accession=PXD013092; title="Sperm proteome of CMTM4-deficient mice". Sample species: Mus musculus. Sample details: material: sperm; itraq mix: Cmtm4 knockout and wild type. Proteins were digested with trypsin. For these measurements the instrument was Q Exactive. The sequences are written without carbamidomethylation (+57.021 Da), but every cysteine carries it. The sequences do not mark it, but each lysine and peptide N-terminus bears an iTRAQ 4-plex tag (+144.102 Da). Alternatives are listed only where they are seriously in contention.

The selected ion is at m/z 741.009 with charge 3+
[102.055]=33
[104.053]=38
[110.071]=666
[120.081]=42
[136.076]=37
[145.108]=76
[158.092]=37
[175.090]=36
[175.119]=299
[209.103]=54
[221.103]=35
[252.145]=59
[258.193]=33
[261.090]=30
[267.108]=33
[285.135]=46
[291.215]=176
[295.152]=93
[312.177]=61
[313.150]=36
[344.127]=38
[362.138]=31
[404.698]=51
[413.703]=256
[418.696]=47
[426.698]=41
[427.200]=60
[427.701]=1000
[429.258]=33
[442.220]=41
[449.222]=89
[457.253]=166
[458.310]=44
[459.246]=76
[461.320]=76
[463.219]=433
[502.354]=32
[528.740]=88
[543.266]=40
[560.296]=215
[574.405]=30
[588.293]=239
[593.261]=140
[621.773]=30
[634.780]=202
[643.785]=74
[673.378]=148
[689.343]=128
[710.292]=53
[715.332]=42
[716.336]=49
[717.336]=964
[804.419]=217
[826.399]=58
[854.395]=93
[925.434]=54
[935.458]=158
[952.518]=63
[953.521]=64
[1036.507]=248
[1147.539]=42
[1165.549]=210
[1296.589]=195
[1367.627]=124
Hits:
  PSQMEHAMETMMLTFHR | 0.99
Share of listed intensity explained: 83%
Cleavages seen: 14 of 16
Source protein: Protein S100-A10 (S100a10, P08207)
Organism: Mus musculus
Residues the ladder does not order: P1-Q3
Annotated peaks:
immonium E: 102.055
immonium M: 104.053
immonium H: 110.071
immonium F: 120.081
intact tag: 145.108
y1-NH3: 158.092
y1: 175.119
int(HA): 209.103
int(ME): 261.090
int(EH): 267.108
int(FH): 285.135
y2-NH3: 295.152
y2: 312.177
int(MET-H2O): 344.127
int(MET): 362.138
b6-H2O++: 418.696
b6++: 427.701
a3: 429.258
y3-NH3: 442.220
b3: 457.253
y3: 459.246
b7++: 463.219
b8++: 528.740
y4-NH3: 543.266
y4: 560.296
b4: 588.293
b9++: 593.261
b10-H2O++: 634.780
b10++: 643.785
y5: 673.378
a5: 689.343
b5: 717.336
y6: 804.419
a6: 826.399
b6: 854.395
b7: 925.434
y7: 935.458
y8: 1036.507
y9-H2O: 1147.539
y9: 1165.549
y10: 1296.589
y11: 1367.627